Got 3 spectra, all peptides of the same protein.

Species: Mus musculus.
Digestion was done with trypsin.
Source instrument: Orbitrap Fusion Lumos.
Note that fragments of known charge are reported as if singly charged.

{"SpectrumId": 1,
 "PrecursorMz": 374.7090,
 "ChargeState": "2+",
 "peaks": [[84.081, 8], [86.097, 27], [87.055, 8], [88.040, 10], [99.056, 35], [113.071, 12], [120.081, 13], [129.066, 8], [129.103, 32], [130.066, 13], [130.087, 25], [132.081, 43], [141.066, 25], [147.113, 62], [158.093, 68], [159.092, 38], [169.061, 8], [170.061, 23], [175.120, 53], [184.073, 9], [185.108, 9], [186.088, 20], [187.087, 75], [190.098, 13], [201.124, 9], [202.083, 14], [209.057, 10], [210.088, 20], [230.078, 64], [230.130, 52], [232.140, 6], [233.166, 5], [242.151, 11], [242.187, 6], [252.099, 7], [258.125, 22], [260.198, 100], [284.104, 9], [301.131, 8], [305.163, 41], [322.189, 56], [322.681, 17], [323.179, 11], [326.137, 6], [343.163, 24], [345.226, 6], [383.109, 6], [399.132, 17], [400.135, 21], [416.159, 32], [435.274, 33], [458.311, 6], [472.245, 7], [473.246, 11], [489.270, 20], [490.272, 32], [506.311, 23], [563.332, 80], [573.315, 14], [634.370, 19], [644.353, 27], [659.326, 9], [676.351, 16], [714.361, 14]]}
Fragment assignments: {"y1": 175.120, "y2": 322.189, "y3": 435.274, "y4": 506.311, "y5": 563.332, "y6": 634.370, "b2": 186.088, "y2-NH3": 305.163, "b2-NH3": 169.061, "a1": 87.055, "a2": 158.093, "internal GAI": 242.151, "imm. L/I": 86.097, "imm. F": 120.081}
Putative peptide: NAGAIFR 0.99

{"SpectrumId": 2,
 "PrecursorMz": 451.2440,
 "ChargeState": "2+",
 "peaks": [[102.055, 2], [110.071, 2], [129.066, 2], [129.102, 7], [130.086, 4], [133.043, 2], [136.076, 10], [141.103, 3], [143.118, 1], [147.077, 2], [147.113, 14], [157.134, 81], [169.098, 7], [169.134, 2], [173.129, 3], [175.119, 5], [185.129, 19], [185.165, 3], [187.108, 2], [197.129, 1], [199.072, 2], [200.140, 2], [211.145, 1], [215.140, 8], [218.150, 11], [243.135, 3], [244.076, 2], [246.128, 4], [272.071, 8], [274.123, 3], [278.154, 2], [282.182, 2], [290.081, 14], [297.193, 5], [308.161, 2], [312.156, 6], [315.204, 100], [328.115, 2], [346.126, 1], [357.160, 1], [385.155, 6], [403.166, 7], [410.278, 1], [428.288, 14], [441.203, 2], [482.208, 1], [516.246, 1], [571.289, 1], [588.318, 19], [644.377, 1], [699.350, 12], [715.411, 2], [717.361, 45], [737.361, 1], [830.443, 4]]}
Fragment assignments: {"y1": 147.113, "y2": 218.150, "y3": 315.204, "y4": 428.288, "y5": 588.318, "y6": 717.361, "y7": 830.443, "b2": 185.129, "y1-H2O": 129.102, "y1-NH3": 130.086, "y2-H2O": 200.140, "y3-H2O": 297.193, "y4-H2O": 410.278, "y5-NH3": 571.289, "y6-H2O": 699.350, "b7-H2O": 737.361, "a2": 157.134, "internal PA-CO": 141.103, "internal PA": 169.098, "internal LP": 211.145, "internal LE-CO": 215.140, "internal LE": 243.135, "internal C(+57.02)L-CO": 246.128, "internal EC(+57.02)-H2O": 272.071, "internal C(+57.02)L": 274.123, "internal LPA": 282.182, "internal EC(+57.02)": 290.081, "internal LEC(+57.02)-H2O": 385.155, "internal LEC(+57.02)": 403.166, "internal LEC(+57.02)L": 516.246, "imm. E": 102.055, "imm. C(cam)": 133.043}
Putative peptide: ALEC(+57.02)LPAK 0.99

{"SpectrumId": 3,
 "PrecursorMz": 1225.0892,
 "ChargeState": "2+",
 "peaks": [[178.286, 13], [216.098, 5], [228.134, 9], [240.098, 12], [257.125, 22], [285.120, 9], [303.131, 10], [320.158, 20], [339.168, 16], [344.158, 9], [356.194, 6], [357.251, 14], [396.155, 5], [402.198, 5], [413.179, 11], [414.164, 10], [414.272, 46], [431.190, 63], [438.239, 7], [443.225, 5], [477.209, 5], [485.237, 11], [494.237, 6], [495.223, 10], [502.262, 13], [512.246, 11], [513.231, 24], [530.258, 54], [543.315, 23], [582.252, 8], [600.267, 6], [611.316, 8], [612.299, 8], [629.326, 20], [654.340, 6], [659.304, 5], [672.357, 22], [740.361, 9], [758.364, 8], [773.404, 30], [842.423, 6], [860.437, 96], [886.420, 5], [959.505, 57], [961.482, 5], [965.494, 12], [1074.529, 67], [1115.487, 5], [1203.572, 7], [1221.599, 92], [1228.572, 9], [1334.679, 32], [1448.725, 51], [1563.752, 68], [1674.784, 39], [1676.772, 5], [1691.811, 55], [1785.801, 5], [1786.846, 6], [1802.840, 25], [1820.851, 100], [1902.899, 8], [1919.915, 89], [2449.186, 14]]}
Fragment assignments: {"y3": 357.251, "y4": 414.272, "y5": 543.315, "y6": 672.357, "y7": 773.404, "y8": 860.437, "y9": 959.505, "y10": 1074.529, "y11": 1221.599, "y12": 1334.679, "y13": 1448.725, "y14": 1563.752, "y15": 1691.811, "y16": 1820.851, "y17": 1919.915, "b3": 303.131, "b4": 431.190, "b5": 530.258, "b6": 629.326, "b7": 758.364, "b8": 886.420, "b10": 1115.487, "b11": 1228.572, "b15": 1676.772, "y6-H2O": 654.340, "y8-H2O": 842.423, "y15-NH3": 1674.784, "y16-H2O": 1802.840, "y17-NH3": 1902.899, "b3-H2O": 285.120, "b4-H2O": 413.179, "b4-NH3": 414.164, "b5-H2O": 512.246, "b5-NH3": 513.231, "b6-H2O": 611.316, "b6-NH3": 612.299, "b7-H2O": 740.361, "a5": 502.262, "precursor": 2449.186, "internal SQ": 216.098, "internal QV": 228.134, "internal QQ": 257.125, "internal SQQ": 344.158, "internal QQV": 356.194, "internal SQQV": 443.225}
Putative peptide: SSQQVVEQDNLFDVSTEEGPIK 0.99

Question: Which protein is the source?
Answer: Protein RRP5 homolog (Pdcd11, Q6NS46).